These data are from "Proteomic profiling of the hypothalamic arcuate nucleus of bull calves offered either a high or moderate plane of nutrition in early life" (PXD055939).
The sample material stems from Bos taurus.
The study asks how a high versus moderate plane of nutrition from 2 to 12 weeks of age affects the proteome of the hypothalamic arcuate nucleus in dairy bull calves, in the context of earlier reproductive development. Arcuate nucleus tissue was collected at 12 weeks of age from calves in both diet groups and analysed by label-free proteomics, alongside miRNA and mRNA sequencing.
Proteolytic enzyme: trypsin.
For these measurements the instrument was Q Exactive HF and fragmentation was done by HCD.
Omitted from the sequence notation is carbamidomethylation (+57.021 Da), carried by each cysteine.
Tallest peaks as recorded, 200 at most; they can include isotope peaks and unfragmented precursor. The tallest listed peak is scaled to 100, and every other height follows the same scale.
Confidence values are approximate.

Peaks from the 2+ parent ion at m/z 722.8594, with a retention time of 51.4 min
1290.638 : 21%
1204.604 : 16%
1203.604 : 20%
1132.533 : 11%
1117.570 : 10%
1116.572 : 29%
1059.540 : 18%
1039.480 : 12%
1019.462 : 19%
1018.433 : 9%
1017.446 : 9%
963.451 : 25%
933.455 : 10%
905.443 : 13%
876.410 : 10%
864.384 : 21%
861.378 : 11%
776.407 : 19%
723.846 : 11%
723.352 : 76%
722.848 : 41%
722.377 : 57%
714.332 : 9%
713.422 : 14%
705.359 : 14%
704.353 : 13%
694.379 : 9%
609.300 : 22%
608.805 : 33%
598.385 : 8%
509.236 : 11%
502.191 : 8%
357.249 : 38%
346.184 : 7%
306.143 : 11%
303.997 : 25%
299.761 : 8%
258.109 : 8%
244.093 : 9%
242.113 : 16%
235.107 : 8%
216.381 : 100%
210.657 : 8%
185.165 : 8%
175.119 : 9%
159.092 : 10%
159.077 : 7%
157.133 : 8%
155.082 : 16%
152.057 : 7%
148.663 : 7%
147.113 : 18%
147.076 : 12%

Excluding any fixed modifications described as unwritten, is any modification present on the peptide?
Negative.

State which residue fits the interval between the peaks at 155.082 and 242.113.
Observed 87.031, residue mass 87.032, matched to serine (S).

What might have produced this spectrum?
- GPSSGSCVDQLPIK (99%)

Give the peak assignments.
357.249 [y3], 1116.572 [y10], 1290.638 [y12], 1203.604 [y11], 1059.540 [y9], 147.113 [y1], 155.082 [b2], 242.113 [b3], 1204.604 [y11 13C], 713.422 [y6], 1117.570 [y10 13C], 598.385 [y5]

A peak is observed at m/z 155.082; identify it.
m/z 155.082 represents b2, namely the first 2 residues (GP), charge 1+.

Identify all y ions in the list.
y1, y3, y5, y6, y9, y10, y11 and y12.

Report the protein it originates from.
SYT11 protein (SYT11, A6H7H8), residues 112 to 125.

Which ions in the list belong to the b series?
b2 and b3.